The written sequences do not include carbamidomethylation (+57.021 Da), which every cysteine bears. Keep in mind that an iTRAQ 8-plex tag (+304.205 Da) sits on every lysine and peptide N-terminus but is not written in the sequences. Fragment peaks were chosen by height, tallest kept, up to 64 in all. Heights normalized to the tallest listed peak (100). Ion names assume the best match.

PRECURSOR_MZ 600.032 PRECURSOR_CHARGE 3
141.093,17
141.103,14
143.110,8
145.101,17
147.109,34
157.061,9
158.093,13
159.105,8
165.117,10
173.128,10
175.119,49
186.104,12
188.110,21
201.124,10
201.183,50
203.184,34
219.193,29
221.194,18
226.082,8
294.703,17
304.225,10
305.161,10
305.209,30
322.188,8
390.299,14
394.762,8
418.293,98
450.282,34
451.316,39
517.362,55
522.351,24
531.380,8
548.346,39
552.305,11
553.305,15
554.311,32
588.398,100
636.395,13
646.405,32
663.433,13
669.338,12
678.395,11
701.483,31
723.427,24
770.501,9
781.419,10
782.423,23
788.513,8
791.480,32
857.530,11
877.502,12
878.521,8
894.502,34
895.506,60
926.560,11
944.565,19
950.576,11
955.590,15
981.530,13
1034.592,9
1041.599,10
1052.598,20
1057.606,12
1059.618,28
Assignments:
intact tag 305.209
a1 390.299
b1 418.293
y1 451.316
b2 517.362
y2 522.351
b3 588.398
y3 636.395
b4 701.483
y4 723.427
b5-H2O 770.501
b5 788.513
b6-H2O 857.530
b7-H2O 944.565
Candidates: {"IVALSSSLSNAK": "confident"}
Chemical formula: C65[13C]14H140N20[15N]2O24
Calculated mass: 1797.0821 Da
Intensity explained: 34%
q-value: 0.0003
From protein: U5 small nuclear ribonucleoprotein 200 kDa helicase (SNRNP200, A0A452FFG2)
Location: 1497-1508
Organism: Capra hircus

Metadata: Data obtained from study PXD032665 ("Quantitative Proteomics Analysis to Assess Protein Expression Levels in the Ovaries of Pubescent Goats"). Biological source: Capra hircus. Protein digestion was performed with trypsin. Run on Q Exactive HF.